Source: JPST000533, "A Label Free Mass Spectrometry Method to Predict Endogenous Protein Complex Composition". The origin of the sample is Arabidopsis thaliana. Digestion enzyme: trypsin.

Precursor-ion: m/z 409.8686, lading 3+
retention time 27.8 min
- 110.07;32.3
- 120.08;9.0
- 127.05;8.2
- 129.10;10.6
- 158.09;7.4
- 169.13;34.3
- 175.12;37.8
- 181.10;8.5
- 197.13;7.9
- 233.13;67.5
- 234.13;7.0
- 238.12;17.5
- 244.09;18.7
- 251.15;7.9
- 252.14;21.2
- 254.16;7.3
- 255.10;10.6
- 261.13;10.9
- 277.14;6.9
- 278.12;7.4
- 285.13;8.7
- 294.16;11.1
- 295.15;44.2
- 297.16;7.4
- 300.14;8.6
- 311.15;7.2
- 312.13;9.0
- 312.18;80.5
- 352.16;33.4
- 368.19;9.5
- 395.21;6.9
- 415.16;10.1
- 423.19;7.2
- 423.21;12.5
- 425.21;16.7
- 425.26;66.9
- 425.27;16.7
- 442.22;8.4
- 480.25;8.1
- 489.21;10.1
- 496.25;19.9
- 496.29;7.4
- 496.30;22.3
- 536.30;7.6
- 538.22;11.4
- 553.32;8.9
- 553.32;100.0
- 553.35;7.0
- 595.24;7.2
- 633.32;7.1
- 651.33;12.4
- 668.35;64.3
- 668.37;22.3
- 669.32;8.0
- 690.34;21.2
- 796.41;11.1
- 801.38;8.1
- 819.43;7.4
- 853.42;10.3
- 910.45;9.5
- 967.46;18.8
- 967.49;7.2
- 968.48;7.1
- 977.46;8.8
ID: M(+15.99)LGGGGADGAIHR (confidence 99%)
PTMs: oxidation on M1; Chemical formula: C49H82N18O17S; Mass error: +1.1 ppm; Explained intensity: 58%; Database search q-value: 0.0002; Neutral mass: 1226.584 Da
Fragment annotation:
- 110.07;32.3 "?"
- 120.08;9.0 "?"
- 127.05;8.2 "?"
- 129.10;10.6 "?"
- 158.09;7.4 "y1-NH3"
- 169.13;34.3 "?"
- 175.12;37.8 "y1"
- 181.10;8.5 "?"
- 197.13;7.9 "b2-CH4SO"
- 233.13;67.5 "a2"
- 234.13;7.0 "?"
- 238.12;17.5 "?"
- 244.09;18.7 "internal GAD"
- 251.15;7.9 "?"
- 252.14;21.2 "?"
- 254.16;7.3 "?"
- 255.10;10.6 "?"
- 261.13;10.9 "b2"
- 277.14;6.9 "?"
- 278.12;7.4 "?"
- 285.13;8.7 "?"
- 294.16;11.1 "?"
- 295.15;44.2 "y2-NH3"
- 297.16;7.4 "?"
- 300.14;8.6 "b3-H2O"
- 311.15;7.2 "?"
- 312.13;9.0 "?"
- 312.18;80.5 "y2"
- 352.16;33.4 "?"
- 368.19;9.5 "b5-CH4SO"
- 395.21;6.9 "?"
- 415.16;10.1 "?"
- 423.19;7.2 "?"
- 423.21;12.5 "?"
- 425.21;16.7 "b6-CH4SO"
- 425.26;66.9 "y3"
- 425.27;16.7 "?"
- 442.22;8.4 "?"
- 480.25;8.1 "?"
- 489.21;10.1 "b6"
- 496.25;19.9 "b7-CH4SO"
- 496.29;7.4 "?"
- 496.30;22.3 "y4"
- 536.30;7.6 "y5-NH3"
- 538.22;11.4 "?"
- 553.32;8.9 "?"
- 553.32;100.0 "y5"
- 553.35;7.0 "?"
- 595.24;7.2 "?"
- 633.32;7.1 "?"
- 651.33;12.4 "y6-NH3"
- 668.35;64.3 "y6"
- 668.37;22.3 "?"
- 669.32;8.0 "?"
- 690.34;21.2 "?"
- 796.41;11.1 "y8"
- 801.38;8.1 "?"
- 819.43;7.4 "?"
- 853.42;10.3 "y9"
- 910.45;9.5 "y10"
- 967.46;18.8 "y11"
- 967.49;7.2 "?"
- 968.48;7.1 "?"
- 977.46;8.8 "?"